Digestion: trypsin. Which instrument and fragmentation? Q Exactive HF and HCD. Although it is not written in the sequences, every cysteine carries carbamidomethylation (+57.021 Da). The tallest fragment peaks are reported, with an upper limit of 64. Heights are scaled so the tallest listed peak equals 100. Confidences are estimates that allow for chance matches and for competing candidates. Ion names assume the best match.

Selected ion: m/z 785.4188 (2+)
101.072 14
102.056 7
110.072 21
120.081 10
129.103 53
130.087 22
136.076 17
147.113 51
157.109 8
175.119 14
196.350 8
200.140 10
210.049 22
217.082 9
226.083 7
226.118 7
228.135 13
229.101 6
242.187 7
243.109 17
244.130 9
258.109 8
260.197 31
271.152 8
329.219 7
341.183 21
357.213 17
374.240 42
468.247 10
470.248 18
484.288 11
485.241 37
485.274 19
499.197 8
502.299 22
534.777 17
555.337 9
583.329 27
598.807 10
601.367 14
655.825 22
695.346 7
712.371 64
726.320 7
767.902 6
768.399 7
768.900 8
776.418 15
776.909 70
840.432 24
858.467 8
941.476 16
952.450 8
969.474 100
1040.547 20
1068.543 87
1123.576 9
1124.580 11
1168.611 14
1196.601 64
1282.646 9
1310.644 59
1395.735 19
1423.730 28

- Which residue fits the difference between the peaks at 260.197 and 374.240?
  gap=114.043; residue=asparagine (N); residue mass=114.043

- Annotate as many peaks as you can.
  {"immonium Q": 101.07, "immonium E": 102.06, "y1-H2O": 129.10, "y1-NH3": 130.09, "y1": 147.11, "int(VQ-CO)": 200.14, "int(VQ)": 228.14, "y2-H2O": 242.19, "int(QN)": 243.11, "int(EQ)": 258.11, "y2": 260.20, "b2": 271.15, "y3-NH3": 357.21, "y3": 374.24, "b4": 470.25, "y4-H2O": 484.29, "b8++": 485.24, "y4-NH3": 485.27, "y4": 502.30, "b9++": 534.78, "a5": 555.34, "b5": 583.33, "b10++": 598.81, "y5": 601.37, "b11++": 655.83, "b6-NH3": 695.35, "b6": 712.37, "p-H2O++": 776.42, "p-NH3++": 776.91, "b7": 840.43, "y7": 858.47, "a8": 941.48, "b8-NH3": 952.45, "b8": 969.47, "a9": 1040.55, "b9": 1068.54, "a10": 1168.61, "b10": 1196.60, "a11": 1282.65, "b11": 1310.64, "a12": 1395.74, "b12": 1423.73}

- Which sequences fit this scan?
  RNAQLEQEVQNLK
Estimated confidence: 90%

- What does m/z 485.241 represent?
  The peak at m/z 485.241 comes from b8++, that is, the first 8 residues (RNAQLEQE), charge 2+.

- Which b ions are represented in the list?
  b2, b4, b5, b6, b7, b8, b9, b10, b11 and b12.

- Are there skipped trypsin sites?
  The missed-cleavage count is 1, with no cut after R1.